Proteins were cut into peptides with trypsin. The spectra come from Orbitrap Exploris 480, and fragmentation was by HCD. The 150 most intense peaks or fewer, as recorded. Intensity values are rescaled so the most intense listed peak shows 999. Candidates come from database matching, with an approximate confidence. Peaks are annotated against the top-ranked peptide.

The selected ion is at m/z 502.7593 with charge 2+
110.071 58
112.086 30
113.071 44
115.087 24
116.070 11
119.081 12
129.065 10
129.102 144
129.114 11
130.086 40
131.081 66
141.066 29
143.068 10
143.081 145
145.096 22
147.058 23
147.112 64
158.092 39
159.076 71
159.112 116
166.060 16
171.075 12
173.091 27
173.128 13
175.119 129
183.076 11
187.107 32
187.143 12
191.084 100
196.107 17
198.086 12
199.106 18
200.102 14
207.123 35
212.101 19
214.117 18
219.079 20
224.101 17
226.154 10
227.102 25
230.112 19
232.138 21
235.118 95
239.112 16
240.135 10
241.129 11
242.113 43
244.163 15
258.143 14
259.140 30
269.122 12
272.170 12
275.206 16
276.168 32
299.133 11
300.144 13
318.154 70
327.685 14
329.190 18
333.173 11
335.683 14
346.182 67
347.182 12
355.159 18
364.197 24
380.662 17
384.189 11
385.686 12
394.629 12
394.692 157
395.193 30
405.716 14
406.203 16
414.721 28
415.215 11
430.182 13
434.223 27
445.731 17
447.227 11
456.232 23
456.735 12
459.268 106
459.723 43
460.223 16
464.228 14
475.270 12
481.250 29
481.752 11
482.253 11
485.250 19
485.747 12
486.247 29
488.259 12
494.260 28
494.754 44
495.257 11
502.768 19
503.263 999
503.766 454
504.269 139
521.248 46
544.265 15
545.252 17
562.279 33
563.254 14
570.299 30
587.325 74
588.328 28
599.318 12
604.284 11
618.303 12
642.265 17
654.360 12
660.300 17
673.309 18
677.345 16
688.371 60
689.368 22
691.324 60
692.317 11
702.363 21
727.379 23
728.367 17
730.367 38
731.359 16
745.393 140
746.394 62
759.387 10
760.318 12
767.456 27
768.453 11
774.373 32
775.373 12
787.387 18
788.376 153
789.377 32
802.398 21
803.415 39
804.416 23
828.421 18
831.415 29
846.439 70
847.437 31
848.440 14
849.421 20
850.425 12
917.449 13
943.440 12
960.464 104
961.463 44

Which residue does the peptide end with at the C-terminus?
The residue is arginine (R).

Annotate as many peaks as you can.
R-NH3 immonium at 112.086; R immonium at 129.114; a2 at 131.081; b2-H2O at 141.066; y1-NH3 at 158.092; b2 at 159.076; y1 at 175.119; y2 at 232.138; b3-H2O at 242.113; b4-H2O at 299.133; y6-H2O 2+ at 335.683; y3 at 346.182; y3 isotope at 347.182; y7-H2O 2+ at 364.197; y8-H2O 2+ at 414.721; y8-NH3 2+ at 415.215; y4 at 459.268; y5-NH3 at 570.299; y5 at 587.325; y5 isotope at 588.328; y6 at 688.371; y6 isotope at 689.368; y7-H2O at 727.379; y7-NH3 at 728.367; y7 at 745.393; y7 isotope at 746.394; y8 at 846.439; y8 isotope at 847.437; y8 2nd isotope at 848.440

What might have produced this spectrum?
GTTGTQLNGR [0.99]
Another precursor seems to contribute: SMPEQTGEK/2 at m/z 503.73, with y1 at 147.112; b2 at 219.079; y3 at 333.173; y4 at 434.223; y5 at 562.279; y6 at 691.324; y7 at 788.376